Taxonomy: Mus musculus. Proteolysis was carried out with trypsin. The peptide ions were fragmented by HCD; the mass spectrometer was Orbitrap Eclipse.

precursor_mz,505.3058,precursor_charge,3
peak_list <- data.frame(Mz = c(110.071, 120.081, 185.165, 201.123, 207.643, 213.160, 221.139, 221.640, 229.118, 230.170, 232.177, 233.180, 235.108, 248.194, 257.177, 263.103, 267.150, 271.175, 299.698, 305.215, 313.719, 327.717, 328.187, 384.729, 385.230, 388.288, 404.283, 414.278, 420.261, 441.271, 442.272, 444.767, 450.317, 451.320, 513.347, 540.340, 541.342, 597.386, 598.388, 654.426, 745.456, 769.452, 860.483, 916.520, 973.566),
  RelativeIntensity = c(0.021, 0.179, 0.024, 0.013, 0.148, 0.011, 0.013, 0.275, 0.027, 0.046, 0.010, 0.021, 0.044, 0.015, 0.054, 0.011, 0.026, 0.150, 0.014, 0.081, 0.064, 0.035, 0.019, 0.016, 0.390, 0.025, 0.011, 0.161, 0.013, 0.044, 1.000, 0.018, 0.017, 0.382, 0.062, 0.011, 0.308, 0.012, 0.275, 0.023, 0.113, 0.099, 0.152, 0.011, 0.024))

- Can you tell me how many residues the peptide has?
  7 residues in total.

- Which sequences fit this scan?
  [TMTpro]-HVIDFFK[TMTpro] 99%

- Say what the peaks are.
  442.272 = b1; 385.230 = b4++; 451.320 = y1; 541.342 = b2; 221.640 = b1++; 598.388 = y2; 120.081 = imm. F; 414.278 = a1; 860.483 = y4; 271.175 = b2++; 745.456 = y3; 769.452 = b4; 305.215 = cleaved tag; 513.347 = a2; 235.108 = internal-DF-CO; 327.717 = b3++; 229.118 = internal-ID; 973.566 = y5; 185.165 = internal-VI-CO; 654.426 = b3; 110.071 = imm. H; 328.187 = internal-VID; 299.698 = y2++; 201.123 = internal-ID-CO; 916.520 = b5; 213.160 = internal-VI; 263.103 = internal-DF